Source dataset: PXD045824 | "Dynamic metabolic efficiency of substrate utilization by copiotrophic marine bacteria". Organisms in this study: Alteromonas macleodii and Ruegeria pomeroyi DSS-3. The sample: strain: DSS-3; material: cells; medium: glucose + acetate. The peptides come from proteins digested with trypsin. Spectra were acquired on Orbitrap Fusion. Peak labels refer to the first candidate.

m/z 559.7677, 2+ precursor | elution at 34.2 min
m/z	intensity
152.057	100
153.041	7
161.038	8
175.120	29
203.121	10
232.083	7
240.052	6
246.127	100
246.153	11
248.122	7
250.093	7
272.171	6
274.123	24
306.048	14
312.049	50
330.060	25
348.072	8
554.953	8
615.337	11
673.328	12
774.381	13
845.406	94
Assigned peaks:
* 175.120 = y1
* 272.171 = y2
* 673.328 = y6
* 774.381 = y7
* 845.406 = y8
* 274.123 = b2
* 246.127 = a2
Sequences that fit:
* C(cam)IATGESQPR, probability 0.99
Chemical formula: C44H75N15O17S; Precursor mass error: +2.0 ppm; From protein: YlxR domain-containing protein (SPO0062, Q5LWL3); Protein positions: 18-27; Taxon: Ruegeria pomeroyi